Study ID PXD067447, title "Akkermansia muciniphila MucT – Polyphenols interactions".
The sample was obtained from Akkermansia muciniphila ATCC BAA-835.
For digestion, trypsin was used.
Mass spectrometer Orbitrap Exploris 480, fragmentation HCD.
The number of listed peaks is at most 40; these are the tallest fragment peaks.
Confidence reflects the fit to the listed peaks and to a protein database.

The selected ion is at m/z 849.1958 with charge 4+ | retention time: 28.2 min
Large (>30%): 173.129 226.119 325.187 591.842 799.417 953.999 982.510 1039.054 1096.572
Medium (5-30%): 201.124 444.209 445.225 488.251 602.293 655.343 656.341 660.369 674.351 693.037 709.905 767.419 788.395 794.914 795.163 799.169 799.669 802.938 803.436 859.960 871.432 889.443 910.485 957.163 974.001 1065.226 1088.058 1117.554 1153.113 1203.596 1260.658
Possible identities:
1) TVPQVYSVNTIDLGSTNADVHPPFKRPVGER	confident
Modifications: none | Calculated monoisotopic mass: 3392.7477 Da | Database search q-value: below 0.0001 | From protein: Sialate O-acetylesterase domain-containing protein (Amuc_0454, B2UNI0) | Protein's organism: Akkermansia muciniphila | Order not shown by the fragments: T1-V2, P3-V5, Y6-V8, N9-T10, F24-R31
Explained peaks: y18++ at 982.51, y20++ at 1096.57, int. PQ at 226.12, a2 at 173.13, y29++++ isotope at 799.42, y10++ at 591.84, int. VPQ at 325.19, y19++ at 1039.05, y17++ at 954.00, b23++ at 1203.60, y15++ at 859.96, y12++ at 709.91, y29++++ 2nd isotope at 799.67, y16++ at 910.49, y29++++ at 799.17, y13++ at 767.42, int. PQVY at 488.25, y14++ isotope at 803.44, y21++ at 1153.11, y14++ at 802.94, y11++ at 660.37, y29+++ at 1065.23, b2 at 201.12, y23++ at 1260.66, int. PQVYSV at 674.35, y20-NH3++ at 1088.06, y19+++ at 693.04, y18+++ at 655.34, y26+++ at 957.16, y18-NH3++ at 974.00, int. NTID at 444.21